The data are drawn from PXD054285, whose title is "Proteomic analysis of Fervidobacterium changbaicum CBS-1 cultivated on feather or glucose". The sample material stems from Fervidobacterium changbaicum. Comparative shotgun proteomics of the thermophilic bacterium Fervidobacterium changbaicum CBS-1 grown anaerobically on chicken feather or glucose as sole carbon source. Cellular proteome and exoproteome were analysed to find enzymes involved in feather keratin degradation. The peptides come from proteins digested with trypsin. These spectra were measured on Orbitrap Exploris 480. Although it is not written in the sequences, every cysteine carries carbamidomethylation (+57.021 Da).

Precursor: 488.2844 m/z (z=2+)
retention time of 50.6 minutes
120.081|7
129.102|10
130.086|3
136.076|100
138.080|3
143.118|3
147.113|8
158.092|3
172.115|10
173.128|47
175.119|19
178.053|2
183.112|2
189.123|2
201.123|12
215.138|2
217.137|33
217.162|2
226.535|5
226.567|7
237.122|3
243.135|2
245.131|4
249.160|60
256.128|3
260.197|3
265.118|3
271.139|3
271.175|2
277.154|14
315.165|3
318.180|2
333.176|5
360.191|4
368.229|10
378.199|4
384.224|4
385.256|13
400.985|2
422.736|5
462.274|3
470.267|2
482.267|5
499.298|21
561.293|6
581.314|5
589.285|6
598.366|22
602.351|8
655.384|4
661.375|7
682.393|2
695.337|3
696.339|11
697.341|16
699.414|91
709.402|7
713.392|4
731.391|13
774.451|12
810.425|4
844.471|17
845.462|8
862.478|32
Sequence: IYTVNPLR, 99%
Molecular formula: C45H74N12O12
Calculated mass: 974.5549 Da
Intensity explained: 67%
Bond coverage: 6 of 7
Protein: Peptide ABC transporter substrate-binding protein (CBS1_06675, A0ABX5QSF3)
Residues: 545-552
Organism: Fervidobacterium changbaicum
Neutral mass: 974.554 Da
Cleavage: one end was not made by the enzyme
Order not shown by the fragments: P6-L7
Identified fragments:
immonium Y 136.076
y1-NH3 158.092
int(TV-CO) 173.128
y1 175.119
int(TV-H2O) 183.112
int(TV) 201.123
int(YT-CO) 237.122
a2 249.160
int(YT) 265.118
y2-NH3 271.175
b2 277.154
int(TVN) 315.165
b3-H2O 360.191
y3-NH3 368.229
b3 378.199
y3 385.256
y7-H2O++ 422.736
y4-NH3 482.267
y4 499.298
y5 598.366
y6-NH3 682.393
y6 699.414
y7-H2O 844.471
y7 862.478